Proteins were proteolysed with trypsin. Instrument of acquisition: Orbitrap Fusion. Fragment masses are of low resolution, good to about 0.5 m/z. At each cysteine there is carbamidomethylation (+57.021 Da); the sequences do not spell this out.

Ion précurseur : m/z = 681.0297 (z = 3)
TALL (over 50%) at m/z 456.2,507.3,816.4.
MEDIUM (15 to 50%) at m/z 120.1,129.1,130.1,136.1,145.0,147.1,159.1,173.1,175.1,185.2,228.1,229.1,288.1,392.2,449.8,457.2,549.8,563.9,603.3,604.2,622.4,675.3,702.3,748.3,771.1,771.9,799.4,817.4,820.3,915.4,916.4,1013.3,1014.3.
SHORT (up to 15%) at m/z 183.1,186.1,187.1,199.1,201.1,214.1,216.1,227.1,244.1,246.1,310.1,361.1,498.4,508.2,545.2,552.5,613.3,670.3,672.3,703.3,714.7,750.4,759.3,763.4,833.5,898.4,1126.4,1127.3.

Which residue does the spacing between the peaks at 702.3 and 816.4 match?
Delta = 114.1; match: asparagine (N) (residue mass 114.0).

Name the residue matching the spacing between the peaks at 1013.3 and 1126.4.
The spacing comes out at 113.1. That corresponds to leucine or isoleucine (L/I), residue mass 113.1.

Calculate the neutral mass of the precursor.
The value is 2040.067 Da, the product of (m/z − 1.00728) and 3.

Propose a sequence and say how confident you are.
1) HKPTFGDDDIVNVFPIVK [near certain, 99%]

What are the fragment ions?
120.1 = imm(F), 147.1 = y1, 228.1 = y2-H2O, 246.1 = y2, 392.2 = b7^2+, 449.8 = b8^2+, 456.2 = y4, 457.2 = y4 iso1, 507.3 = b9^2+, 603.3 = y5, 604.2 = y5 iso1, 613.3 = b11^2+, 670.3 = b12^2+, 675.3 = precursor-H2O^3+, 702.3 = y6, 703.3 = y6 iso1, 799.4 = y7-NH3, 816.4 = y7, 898.4 = b8 or b16^2+, 915.4 = y8, 916.4 = y8 iso1, 1013.3 = b9, 1014.3 = b9 iso1, 1126.4 = b10